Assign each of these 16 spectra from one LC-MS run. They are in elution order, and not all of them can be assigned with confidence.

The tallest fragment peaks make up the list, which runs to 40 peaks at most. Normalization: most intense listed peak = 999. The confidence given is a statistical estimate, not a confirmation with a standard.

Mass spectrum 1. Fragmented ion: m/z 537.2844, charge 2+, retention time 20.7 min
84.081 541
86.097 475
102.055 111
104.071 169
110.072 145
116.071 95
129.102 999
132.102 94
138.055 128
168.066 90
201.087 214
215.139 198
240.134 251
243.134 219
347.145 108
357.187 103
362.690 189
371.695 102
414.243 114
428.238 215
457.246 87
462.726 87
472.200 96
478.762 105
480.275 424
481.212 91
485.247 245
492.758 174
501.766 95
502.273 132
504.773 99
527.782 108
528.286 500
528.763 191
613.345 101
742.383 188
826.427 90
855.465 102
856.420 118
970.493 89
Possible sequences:
1) REAQKELEA	fairly high, 90%
Intensity explained: 38% | Species: Homo sapiens
Annotation:
84.081	immonium K-NH3
86.097	immonium L/I
102.055	immonium E
201.087	y2-H2O
357.187	b3
362.690	b6-H2O(2+)
371.695	b6(2+)
428.238	b7(2+)
485.247	b4
492.758	b8(2+)
528.763	precursor-NH3(2+)
613.345	b5
742.383	b6
855.465	b7

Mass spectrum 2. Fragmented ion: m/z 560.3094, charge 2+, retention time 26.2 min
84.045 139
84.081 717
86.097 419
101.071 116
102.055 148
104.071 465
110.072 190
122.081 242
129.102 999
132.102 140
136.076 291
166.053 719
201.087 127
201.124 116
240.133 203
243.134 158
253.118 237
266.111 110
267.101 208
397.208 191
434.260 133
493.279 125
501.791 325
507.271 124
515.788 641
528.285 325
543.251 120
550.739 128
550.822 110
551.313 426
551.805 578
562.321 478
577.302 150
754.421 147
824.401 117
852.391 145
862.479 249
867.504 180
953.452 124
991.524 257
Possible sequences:
1) KEKRPDLYA	fairly high, 95%
Intensity explained: 45% | Species: Homo sapiens
Annotation:
84.045	immonium E-H2O
84.081	immonium K-NH3
86.097	immonium L/I
102.055	immonium E
136.076	immonium Y
240.133	b2-H2O
253.118	y2
434.260	b7(2+)
507.271	b8-NH3(2+)
515.788	b8(2+)
551.313	precursor-H2O(2+)
551.805	precursor-NH3(2+)
754.421	b6
862.479	y7
867.504	b7
991.524	y8

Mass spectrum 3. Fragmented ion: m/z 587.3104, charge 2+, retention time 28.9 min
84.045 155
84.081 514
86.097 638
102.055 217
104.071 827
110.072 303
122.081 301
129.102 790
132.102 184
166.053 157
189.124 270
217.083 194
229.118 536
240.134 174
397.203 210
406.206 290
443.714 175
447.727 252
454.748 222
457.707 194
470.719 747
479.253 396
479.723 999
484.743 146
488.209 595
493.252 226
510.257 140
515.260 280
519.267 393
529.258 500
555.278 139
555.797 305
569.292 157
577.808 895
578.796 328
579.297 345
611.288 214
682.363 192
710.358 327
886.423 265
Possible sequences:
1) KEKQDEQVGL	medium, 65%
Annotation:
84.045	immonium E-H2O
84.081	immonium K-NH3
86.097	immonium L/I
102.055	immonium E
132.102	y1
189.124	y2
240.134	b2-H2O
443.714	b7(2+)
484.743	b8-NH3(2+)
493.252	b8(2+)
578.796	precursor-NH3(2+)
579.297	precursor-NH3(2+) isotope
886.423	b7

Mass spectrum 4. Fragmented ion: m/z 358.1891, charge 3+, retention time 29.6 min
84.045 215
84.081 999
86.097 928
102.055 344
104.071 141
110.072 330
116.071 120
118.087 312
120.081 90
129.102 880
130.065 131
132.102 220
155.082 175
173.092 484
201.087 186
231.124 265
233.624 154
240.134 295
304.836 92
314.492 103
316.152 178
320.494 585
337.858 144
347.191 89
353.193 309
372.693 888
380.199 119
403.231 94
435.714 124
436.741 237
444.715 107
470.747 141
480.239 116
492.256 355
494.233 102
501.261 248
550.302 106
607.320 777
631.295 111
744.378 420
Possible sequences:
1) AEKHGFRDL	high, 99%
Intensity explained: 60% | Species: Homo sapiens
Annotation:
84.045	immonium E-H2O
84.081	immonium K-NH3
86.097	immonium L/I
102.055	immonium E
110.072	immonium H
120.081	immonium F
132.102	y1
173.092	a2
201.087	b2
233.624	b4(2+)
372.693	y6(2+)
403.231	y3
436.741	y7(2+)
492.256	y8-H2O(2+)
501.261	y8(2+)
550.302	y4
607.320	y5
744.378	y6

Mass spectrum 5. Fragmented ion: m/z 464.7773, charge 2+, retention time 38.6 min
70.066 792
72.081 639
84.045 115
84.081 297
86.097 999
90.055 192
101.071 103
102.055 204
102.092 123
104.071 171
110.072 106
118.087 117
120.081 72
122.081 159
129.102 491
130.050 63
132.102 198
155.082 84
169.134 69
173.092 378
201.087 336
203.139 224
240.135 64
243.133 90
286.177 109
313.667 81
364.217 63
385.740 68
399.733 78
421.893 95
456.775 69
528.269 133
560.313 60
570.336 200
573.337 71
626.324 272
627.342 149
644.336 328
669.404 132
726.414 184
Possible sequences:
1) AEQAKVVLA	medium, 70%
2) AEVKQAVLA	very low, 5%
Annotation (best match):
72.081	immonium V
84.045	immonium E-H2O
84.081	immonium K-NH3
86.097	immonium L/I
90.055	y1
101.071	immonium Q
102.055	immonium E
173.092	a2
201.087	b2
203.139	y2
528.269	b5
627.342	b6
726.414	b7

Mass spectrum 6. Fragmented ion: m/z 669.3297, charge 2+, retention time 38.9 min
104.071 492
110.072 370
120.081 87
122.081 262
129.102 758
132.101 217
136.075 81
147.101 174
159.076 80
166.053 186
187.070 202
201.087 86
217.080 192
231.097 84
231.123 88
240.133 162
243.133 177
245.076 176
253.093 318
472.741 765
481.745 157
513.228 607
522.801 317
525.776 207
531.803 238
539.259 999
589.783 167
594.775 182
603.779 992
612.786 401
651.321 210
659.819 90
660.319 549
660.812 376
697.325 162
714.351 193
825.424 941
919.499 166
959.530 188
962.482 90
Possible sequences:
1) REFTYKHDEL	fairly high, 90%
Intensity explained: 61% | Species: Homo sapiens
Annotation:
110.072	immonium H
120.081	immonium F
132.101	y1
136.075	immonium Y
217.080	DE-CO internal
243.133	y2-H2O
245.076	DE internal
253.093	HD internal
472.741	b7-H2O(2+)
481.745	b7(2+)
513.228	y4
539.259	b8(2+)
594.775	b9-H2O(2+)
603.779	b9(2+)
660.319	precursor-H2O(2+)
660.812	precursor-NH3(2+)
697.325	b5
825.424	b6
962.482	b7

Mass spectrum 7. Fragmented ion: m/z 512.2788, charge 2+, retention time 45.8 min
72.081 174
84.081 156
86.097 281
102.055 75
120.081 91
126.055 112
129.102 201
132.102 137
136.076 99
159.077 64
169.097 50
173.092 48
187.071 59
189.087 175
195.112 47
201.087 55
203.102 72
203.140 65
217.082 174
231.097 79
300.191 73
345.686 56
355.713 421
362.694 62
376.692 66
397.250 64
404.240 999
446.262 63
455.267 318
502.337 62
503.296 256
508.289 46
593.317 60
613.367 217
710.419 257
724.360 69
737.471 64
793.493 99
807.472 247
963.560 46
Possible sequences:
1) SEKEHIPAL	medium, 75%
Annotation:
84.081	immonium K-NH3
86.097	immonium L/I
102.055	immonium E
132.102	y1
189.087	a2
203.140	y2
217.082	b2
300.191	y3
404.240	y7(2+)
508.289	KEHI internal
724.360	b6
807.472	y7

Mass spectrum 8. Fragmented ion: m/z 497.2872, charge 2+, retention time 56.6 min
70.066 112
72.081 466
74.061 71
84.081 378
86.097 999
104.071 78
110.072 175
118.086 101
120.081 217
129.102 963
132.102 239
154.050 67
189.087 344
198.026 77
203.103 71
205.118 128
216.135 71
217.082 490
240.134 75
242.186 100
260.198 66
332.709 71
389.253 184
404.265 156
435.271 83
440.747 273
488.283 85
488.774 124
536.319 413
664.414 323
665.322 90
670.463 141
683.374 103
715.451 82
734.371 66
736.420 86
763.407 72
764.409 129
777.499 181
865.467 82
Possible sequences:
1) SELKTFRL	fairly high, 90%
Intensity explained: 54%
Annotation:
74.061	immonium T
84.081	immonium K-NH3
86.097	immonium L/I
120.081	immonium F
132.102	y1
189.087	a2
217.082	b2
242.186	LK internal
332.709	y5(2+)
389.253	y6(2+)
435.271	y3
488.283	precursor-H2O(2+)
488.774	precursor-NH3(2+)
536.319	y4
664.414	y5
777.499	y6

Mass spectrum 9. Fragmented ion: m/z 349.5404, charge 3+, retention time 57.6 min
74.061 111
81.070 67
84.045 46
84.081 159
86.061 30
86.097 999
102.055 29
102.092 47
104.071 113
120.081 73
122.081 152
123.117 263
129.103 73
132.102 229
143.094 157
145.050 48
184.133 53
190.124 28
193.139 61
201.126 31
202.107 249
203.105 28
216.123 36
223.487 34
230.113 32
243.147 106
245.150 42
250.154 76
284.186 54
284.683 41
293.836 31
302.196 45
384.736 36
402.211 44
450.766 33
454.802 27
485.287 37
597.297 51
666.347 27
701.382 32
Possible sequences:
1) KESLKELSL	very low, 25%
Annotation:
84.045	immonium E-H2O
84.081	immonium K-NH3
86.097	immonium L/I
102.055	immonium E
132.102	y1
201.126	y2-H2O

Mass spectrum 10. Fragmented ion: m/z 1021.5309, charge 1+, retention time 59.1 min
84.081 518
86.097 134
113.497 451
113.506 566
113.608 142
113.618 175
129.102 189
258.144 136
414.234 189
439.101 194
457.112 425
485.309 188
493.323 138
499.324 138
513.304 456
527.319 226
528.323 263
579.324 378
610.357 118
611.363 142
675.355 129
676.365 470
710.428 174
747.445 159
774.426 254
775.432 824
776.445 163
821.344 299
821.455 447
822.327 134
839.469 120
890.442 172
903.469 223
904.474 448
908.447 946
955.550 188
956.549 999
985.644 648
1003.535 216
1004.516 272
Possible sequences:
1) AEIEQYRL	fairly high, 90%
Intensity explained: 13% | Species: Homo sapiens
Annotation:
86.097	immonium L/I
579.324	y4
821.455	y6
890.442	b7
1003.535	precursor-H2O
1004.516	precursor-NH3

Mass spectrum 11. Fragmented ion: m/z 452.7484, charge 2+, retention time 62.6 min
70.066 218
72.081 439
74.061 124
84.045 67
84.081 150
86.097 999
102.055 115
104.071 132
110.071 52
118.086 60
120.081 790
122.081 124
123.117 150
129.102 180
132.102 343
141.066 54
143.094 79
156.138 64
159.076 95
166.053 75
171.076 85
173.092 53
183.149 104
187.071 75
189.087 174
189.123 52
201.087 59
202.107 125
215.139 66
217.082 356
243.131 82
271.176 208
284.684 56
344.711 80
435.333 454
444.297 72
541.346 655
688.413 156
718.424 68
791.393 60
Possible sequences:
1) TDFPGRVL	medium, 75%
Annotation:
70.066	immonium P
72.081	immonium V
74.061	a1
86.097	immonium L/I
120.081	immonium F
132.102	y1
189.087	a2
217.082	b2
271.176	y5(2+)
344.711	y6(2+)
444.297	y4
541.346	y5
688.413	y6

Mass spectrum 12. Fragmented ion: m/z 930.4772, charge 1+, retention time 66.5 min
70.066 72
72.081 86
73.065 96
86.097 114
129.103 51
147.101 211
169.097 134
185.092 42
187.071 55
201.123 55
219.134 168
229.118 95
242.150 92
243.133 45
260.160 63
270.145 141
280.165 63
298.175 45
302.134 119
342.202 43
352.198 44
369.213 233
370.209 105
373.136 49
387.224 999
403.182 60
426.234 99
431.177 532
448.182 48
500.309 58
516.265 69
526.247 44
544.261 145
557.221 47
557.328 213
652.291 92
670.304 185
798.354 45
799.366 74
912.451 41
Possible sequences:
1) SDVEIPATV	fairly high, 90%
Intensity explained: 65% | Species: Homo sapiens
Annotation:
70.066	immonium P
72.081	immonium V
86.097	immonium L/I
169.097	PA internal
201.123	y2-H2O
219.134	y2
229.118	VE internal
243.133	EI internal
270.145	PAT internal
302.134	b3
342.202	VEI internal
369.213	y4-H2O
387.224	y4
403.182	a4
431.177	b4
500.309	y5
516.265	a5
526.247	b5-H2O
544.261	b5
Another precursor seems to contribute: GEADPSIQL, 1+, precursor 929.46. Ions: b2 187.071, y2 260.160, b4 373.136, b6 557.221, y5 557.328, b7 670.304

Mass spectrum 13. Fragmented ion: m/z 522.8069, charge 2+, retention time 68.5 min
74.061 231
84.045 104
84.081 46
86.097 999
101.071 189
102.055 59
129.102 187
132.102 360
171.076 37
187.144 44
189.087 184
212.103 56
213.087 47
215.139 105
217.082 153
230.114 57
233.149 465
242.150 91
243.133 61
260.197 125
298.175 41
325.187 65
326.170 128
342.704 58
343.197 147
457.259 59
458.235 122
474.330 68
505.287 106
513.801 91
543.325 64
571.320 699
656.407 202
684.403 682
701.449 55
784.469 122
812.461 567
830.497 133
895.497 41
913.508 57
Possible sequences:
1) RDSVLIQTL	fairly high, 90%
Intensity explained: 78% | Species: Homo sapiens
Annotation:
74.061	immonium T
84.045	immonium Q-NH3
86.097	immonium L/I
101.071	immonium Q
132.102	y1
212.103	QT-H2O internal
215.139	y2-H2O
230.114	QT internal
233.149	y2
242.150	IQ internal
342.704	b6(2+)
343.197	y3-H2O
457.259	b8(2+)
458.235	b4
513.801	precursor-H2O(2+)
543.325	a5
571.320	b5
656.407	a6
684.403	b6
784.469	a7
812.461	b7
895.497	b8-H2O
913.508	b8

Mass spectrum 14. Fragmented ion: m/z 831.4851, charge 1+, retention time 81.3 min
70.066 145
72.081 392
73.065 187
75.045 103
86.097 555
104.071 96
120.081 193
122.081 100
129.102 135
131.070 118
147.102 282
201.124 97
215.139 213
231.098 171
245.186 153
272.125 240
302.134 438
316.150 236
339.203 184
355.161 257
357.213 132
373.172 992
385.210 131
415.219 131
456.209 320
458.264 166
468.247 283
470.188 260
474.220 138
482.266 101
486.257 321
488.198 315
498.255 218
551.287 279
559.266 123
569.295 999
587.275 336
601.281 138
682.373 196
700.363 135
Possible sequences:
1) TEAAITIL	fairly high, 85%
Intensity explained: 52%
Annotation:
86.097	immonium L/I
215.139	IT internal
231.098	b2
245.186	y2
272.125	EAA internal
302.134	b3
355.161	b4-H2O
357.213	AAIT internal
373.172	b4
385.210	EAAI internal
458.264	a5
468.247	b5-H2O
486.257	b5
569.295	b6-H2O
682.373	b7-H2O

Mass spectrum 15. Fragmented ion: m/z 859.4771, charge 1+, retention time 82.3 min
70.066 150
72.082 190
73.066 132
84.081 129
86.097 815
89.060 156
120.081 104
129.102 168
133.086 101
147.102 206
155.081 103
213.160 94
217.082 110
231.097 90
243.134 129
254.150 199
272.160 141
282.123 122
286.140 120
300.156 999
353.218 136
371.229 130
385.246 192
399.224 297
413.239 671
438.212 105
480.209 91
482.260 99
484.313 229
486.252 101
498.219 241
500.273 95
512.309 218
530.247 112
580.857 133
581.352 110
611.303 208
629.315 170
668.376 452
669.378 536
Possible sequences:
1) ADIIVSEL	medium, 70%
2) GELLVSLE	very low, 10%
Annotation (best match):
72.082	immonium V
86.097	immonium L/I
243.134	y2-H2O
272.160	a3
300.156	b3
385.246	a4
413.239	b4
484.313	a5
512.309	b5

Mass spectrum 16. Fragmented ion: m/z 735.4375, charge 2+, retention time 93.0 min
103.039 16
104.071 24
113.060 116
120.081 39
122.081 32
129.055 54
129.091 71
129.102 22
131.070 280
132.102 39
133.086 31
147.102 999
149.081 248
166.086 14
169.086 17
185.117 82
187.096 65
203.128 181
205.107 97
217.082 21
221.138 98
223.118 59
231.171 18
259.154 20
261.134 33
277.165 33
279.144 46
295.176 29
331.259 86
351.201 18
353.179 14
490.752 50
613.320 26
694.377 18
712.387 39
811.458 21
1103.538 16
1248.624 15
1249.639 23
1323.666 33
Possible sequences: unassigned

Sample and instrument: The sample was prepared from Homo sapiens. Experimental condition: strain: HMy2.C1R transfected with HLA-B*40:02; material: B lymphoblastoid cells; extract: HLA class I-bound peptides (W6/32 immunoaffinity, acid elution). The experiment did not involve protease digestion of the sample. Fragment spectra were generated by HCD and measured on Q Exactive.